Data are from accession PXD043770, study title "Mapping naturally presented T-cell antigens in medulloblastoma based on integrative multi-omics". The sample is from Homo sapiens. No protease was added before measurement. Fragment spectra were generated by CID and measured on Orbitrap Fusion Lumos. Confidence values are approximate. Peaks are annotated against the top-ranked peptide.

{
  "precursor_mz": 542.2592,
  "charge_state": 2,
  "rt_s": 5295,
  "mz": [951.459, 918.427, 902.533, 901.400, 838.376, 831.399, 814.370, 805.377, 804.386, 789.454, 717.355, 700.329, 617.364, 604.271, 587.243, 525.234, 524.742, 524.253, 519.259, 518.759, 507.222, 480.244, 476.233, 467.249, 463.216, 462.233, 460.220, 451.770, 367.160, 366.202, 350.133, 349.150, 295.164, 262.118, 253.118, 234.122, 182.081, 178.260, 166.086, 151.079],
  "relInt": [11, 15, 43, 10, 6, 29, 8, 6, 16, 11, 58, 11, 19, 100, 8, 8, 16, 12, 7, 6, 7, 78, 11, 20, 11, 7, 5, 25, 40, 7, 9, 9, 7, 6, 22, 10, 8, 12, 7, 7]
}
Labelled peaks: 604.27 b5, 480.24 y4, 717.36 b6, 367.16 y3, 831.40 b7, 253.12 y2, 804.39 y7-H2O, 918.43 b8, 700.33 b6-NH3, 463.22 y4-NH3, 951.46 y8-H2O, 234.12 a2, 901.40 b8-NH3, 350.13 y3-NH3, 349.15 a3, 814.37 b7-NH3, 587.24 b5-NH3, 462.23 y4-H2O, 166.09 y1, 262.12 b2, 805.38 y7-NH3
Match: NFDNILNSF
Confidence: very high
Mods: none; Formula: C49H70N12O16; Calculated mass: 1082.5033 Da; Backbone bonds with an ion: 5 of 8; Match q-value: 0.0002; Order taken from the database: N1-F2, D3-I5
Probable second peptide in the scan: QYLLVTALY, 2+, precursor 542.31. Ions: 182.08 y1, 295.16 y2, 366.20 y3, 467.25 y4, 617.36 b5, 789.45 b7, 902.53 b8